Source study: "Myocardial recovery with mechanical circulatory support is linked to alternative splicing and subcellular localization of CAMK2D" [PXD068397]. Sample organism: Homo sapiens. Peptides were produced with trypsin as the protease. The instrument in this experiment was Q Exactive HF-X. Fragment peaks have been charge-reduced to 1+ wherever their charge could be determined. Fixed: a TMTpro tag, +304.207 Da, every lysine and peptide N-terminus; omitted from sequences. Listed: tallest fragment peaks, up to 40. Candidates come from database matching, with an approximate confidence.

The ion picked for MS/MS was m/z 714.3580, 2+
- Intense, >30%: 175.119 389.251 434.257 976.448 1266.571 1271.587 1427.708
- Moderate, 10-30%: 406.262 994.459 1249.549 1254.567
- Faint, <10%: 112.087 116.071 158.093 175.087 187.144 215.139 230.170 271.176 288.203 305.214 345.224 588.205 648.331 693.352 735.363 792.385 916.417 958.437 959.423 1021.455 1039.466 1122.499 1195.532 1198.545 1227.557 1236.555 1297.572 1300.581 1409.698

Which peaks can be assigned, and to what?
- 175.119: y1 +R
- 288.203: y2 +L
- 389.251: y3 +T
- 648.331: y6 +GSD
- 735.363: y7 +S
- 792.385: y8 +G
- 994.459: y9 +W(ox)
- 434.257: b1 +E
- 693.352: b3 +W(ox)G
- 1039.466: b7
- 158.093: y1-NH3
- 271.176: y2-NH3
- 976.448: y9-H2O
- 1021.455: b7-H2O
- 1122.499: b8-H2O
- 406.262: a1
- 1427.708: prec
- 187.144: int TL-CO
- 215.139: int TL
- 112.087: R-NH3 immonium
- 305.214: tag ion

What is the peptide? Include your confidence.
EW(ox)GSGSDTLR
Match confidence: 90%